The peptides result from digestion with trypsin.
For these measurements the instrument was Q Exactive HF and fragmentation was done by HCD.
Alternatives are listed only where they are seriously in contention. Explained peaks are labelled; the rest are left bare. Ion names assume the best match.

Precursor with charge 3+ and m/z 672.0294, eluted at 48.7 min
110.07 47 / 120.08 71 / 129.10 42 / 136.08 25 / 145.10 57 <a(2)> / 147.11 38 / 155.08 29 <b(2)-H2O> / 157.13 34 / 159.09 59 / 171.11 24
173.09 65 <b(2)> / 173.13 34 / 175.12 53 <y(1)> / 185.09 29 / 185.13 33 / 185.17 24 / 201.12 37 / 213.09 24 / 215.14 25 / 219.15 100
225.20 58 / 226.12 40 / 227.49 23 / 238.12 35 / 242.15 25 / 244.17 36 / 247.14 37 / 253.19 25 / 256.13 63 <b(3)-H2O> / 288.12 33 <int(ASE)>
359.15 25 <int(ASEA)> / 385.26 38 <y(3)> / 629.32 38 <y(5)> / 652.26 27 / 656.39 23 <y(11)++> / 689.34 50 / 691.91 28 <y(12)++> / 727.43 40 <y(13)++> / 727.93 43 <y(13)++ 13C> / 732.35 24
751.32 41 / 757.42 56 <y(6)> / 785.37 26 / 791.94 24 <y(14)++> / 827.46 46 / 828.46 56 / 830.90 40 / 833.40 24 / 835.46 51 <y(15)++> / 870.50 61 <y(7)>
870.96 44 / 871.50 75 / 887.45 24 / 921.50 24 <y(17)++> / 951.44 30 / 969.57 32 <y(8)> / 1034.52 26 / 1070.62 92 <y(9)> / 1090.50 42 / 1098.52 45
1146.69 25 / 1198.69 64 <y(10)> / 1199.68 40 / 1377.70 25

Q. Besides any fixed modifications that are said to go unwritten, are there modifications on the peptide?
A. Nope.

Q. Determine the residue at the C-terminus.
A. R, arginine.

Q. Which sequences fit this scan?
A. ATTASEAALQTVIKEDLPR
Match probability: 99%

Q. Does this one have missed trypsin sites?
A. Number missed: 1, directly after K14.